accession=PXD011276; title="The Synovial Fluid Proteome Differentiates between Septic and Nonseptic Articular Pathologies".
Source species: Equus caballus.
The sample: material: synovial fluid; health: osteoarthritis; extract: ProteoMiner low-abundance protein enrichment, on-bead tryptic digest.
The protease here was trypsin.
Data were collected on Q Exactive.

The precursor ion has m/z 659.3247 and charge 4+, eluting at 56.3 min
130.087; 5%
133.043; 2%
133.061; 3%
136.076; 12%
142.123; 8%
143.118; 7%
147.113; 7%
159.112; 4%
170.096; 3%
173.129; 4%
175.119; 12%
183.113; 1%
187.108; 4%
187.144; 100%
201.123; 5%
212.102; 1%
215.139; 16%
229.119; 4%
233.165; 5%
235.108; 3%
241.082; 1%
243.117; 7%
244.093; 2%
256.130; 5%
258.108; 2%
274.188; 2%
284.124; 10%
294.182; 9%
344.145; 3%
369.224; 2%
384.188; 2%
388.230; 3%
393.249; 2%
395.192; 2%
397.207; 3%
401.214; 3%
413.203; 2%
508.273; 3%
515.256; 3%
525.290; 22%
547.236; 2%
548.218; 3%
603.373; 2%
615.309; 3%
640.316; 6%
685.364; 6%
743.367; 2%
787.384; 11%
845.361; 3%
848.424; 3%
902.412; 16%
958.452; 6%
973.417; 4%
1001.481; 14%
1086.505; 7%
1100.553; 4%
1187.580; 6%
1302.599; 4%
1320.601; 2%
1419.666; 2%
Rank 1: TILDDLRTEDQFSVVDFN(+0.98)HNVR
Estimated confidence: almost certain
Elemental formula: C114H176N32O40 | Calculated monoisotopic mass: 2633.2722 Da | Mass error: -0.9 ppm | Share of listed intensity explained: 59% | Bonds covered: 11 of 21 | Protein's organism: Equus caballus | Order not fixed by the main ion series: T1-I2, L3-F12
Fragment matches:
mz,ion
175.119,y(1)
274.188,y(2)
388.230,y(3)
525.290,y(4)
640.316,y(5)
787.384,y(6)
902.412,y(7)
1001.481,y(8)
1100.553,y(9)
1187.580,y(10)
215.139,b(2)
187.144,a(2)
159.112,internal-SV-CO
187.108,internal-SV
201.123,internal-LD-CO
229.119,internal-LD
235.108,internal-FS
244.093,internal-DQ
344.145,internal-LDD